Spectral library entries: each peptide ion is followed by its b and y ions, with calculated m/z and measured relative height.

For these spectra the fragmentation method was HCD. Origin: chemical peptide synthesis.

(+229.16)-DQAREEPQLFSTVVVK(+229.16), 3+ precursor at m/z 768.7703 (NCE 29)
(574.4125,999) "y3+"
(865.9492,969) "b13++"
(722.3751,709) "b10++"
(376.2757,629) "y1+"
(479.7432,579) "b6++"
(915.4834,549) "b14++"
(816.4150,539) "b12++"
(475.3441,490) "y2+"
(765.8911,420) "b11++"
(861.5607,380) "y6+"
(648.8409,370) "b9++"
(965.0176,350) "b15++"
(673.4810,290) "y4+"
(980.5569,160) "y15++"
(1346.8245,130) "y10+"
(592.2989,120) "b8++"
(415.2219,100) "b5++"

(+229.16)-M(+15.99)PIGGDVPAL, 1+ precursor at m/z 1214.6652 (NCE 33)
(816.4123,999) "b6+"
(377.2056,749) "b1+"
(915.4807,460) "b7+"
(838.4669,260) "y9+"
(300.1918,250) "y3+"
(587.3424,210) "b3+"
(644.3639,90) "b4+"
(474.2584,50) "b2+"
(701.3854,50) "b5+"
(399.2602,40) "y4+"
(1083.5706,40) "b9+"
(628.3301,20) "y7+"
(1012.5335,20) "b8+"
(203.1390,10) "y2+"

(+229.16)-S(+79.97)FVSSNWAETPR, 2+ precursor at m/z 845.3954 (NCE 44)
(272.1717,999) "y2+"
(175.1190,909) "y1+"
(373.2194,490) "y3+"
(397.1686,300) "b1+"
(643.3054,200) "b3+"
(1047.4854,170) "y9+"
(573.2991,160) "y5+"
(759.3784,130) "y6+"
(931.4124,120) "b6+"
(960.4534,120) "y8+"
(502.2620,110) "y4+"
(1146.5538,100) "y10+"
(873.4213,80) "y7+"
(1293.6222,80) "y11+"

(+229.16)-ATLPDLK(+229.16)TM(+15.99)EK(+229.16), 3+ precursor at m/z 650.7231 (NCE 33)
(612.3753,999) "y6++"
(727.4188,666) "b5+"
(515.3391,333) "b3+"
(599.3840,333) "b7++"
(301.2073,166) "b1+"
(376.2757,166) "y1+"
(402.2550,166) "b2+"
(718.4152,166) "y8++"

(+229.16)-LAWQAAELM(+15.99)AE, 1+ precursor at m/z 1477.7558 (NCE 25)
(999.5461,999) "b7+"
(1112.6301,939) "b8+"
(728.4293,619) "b4+"
(799.4664,599) "b5+"
(870.5035,569) "b6+"
(1259.6655,380) "b9+"
(1330.7026,280) "b10+"
(600.3707,260) "b3+"
(414.2914,170) "b2+"
(343.2543,90) "b1+"
(1064.4717,70) "y9+"
(878.3924,50) "y8+"
(1135.5088,40) "y10+"
(750.3339,30) "y7+"
(479.2170,20) "y4+"
(679.2967,20) "y6+"
(366.1329,10) "y3+"

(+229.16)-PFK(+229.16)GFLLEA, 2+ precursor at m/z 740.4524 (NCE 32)
(695.9286,999) "b8++"
(574.8652,829) "b6++"
(631.4073,819) "b7++"
(518.3232,340) "b5++"
(444.7890,50) "b4++"
(1035.6392,40) "b5+"
(1148.7233,40) "b6+"
(474.2914,30) "b2+"
(332.1816,20) "y3+"
(831.5493,20) "b3+"
(1006.6135,20) "y7+"
(1153.6819,20) "y8+"
(219.0975,10) "y2+"
(888.5707,10) "b4+"
(1261.8073,10) "b7+"